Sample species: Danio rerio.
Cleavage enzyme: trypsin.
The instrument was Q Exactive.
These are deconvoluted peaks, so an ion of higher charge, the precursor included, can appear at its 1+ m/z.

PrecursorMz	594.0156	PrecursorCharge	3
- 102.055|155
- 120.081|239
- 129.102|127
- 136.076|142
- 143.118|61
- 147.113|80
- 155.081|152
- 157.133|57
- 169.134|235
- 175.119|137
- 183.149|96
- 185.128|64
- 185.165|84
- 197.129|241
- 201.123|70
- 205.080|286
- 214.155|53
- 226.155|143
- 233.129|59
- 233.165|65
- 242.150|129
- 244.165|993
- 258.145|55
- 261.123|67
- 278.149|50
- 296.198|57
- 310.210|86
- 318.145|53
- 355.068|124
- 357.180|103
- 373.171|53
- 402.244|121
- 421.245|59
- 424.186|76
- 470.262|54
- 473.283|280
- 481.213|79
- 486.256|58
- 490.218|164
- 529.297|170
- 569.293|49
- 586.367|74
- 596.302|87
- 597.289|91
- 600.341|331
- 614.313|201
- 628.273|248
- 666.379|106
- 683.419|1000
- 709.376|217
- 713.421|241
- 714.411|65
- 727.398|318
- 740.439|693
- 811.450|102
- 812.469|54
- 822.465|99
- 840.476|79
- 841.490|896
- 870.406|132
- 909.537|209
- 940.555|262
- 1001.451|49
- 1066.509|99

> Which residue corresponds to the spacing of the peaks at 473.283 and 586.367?
Difference 113.084, in line with leucine or isoleucine (L/I) (residue mass 113.084).

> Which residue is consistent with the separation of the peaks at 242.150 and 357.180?
Here the gap is 115.030, a match for aspartate (D) with its residue mass of 115.027.

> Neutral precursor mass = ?
1779.025 Da, obtained as 3 × (m/z − 1.00728).

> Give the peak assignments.
| m/z | ion |
|---|---|
| 175.119 | y1 |
| 402.244 | y3 |
| 473.283 | y4 |
| 586.367 | y5 |
| 683.419 | y6 |
| 740.439 | y7 |
| 841.490 | y8 |
| 421.245 | y8^2 |
| 940.555 | y9 |
| 242.150 | b2 |
| 357.180 | b3 |
| 614.313 | b6 |
| 727.398 | b7 |
| 840.476 | b8 |
| 596.302 | b6-H2O |
| 597.289 | b6-NH3 |
| 822.465 | b8-H2O |
| 214.155 | a2 |
| 155.081 | internal GP |
| 157.133 | internal LA-CO |
| 185.128 | internal LA |
| 201.123 | internal VT |
| 258.145 | internal SGL |
| 373.171 | internal LDSG |

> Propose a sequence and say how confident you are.
QLDSGLLLVTGPLAINR
Confidence: 0.99
Runners-up: none found